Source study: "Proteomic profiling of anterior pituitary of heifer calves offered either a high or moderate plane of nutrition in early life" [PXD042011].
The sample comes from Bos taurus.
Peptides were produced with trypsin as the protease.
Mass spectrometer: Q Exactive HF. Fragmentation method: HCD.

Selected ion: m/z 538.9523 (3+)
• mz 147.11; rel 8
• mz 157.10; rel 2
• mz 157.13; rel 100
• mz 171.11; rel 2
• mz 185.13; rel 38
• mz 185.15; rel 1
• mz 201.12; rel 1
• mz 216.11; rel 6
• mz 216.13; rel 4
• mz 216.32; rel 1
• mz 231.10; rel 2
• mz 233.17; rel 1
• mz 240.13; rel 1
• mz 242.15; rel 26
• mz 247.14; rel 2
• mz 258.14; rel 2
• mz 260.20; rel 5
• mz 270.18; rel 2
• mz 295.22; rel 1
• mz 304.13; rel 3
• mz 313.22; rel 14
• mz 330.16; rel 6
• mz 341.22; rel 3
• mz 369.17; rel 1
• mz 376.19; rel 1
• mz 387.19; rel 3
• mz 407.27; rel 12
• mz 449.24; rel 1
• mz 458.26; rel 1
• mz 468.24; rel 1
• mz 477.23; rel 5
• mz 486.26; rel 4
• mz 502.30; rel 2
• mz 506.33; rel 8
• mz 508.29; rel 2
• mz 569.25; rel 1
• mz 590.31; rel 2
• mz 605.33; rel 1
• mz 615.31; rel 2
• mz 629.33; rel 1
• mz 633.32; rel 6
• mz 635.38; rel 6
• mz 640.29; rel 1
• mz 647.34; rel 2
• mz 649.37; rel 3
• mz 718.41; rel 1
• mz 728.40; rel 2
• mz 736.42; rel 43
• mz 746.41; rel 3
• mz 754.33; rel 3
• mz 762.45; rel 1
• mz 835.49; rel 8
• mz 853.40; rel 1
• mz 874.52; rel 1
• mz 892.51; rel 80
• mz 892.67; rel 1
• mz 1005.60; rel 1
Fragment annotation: 147.11 y1 +K | 502.30 y5 | 649.37 y6 +F | 762.45 y7 +I | 569.25 b5 | 640.29 b6 +A | 754.33 b7 +N | 853.40 b8 +V
Sequences that fit:
1. HC[+57.0215]LSAANVIFGQIGK (0.90)
Modifications: carbamidomethylation on C2
Monoisotopic mass: 1613.8348 Da
Precursor error: +0.2 ppm
Bond coverage: 7 of 14
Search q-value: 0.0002
Precursor neutral mass: 1613.835 Da
Order not fixed by the main ion series: H1-A5, G11-G14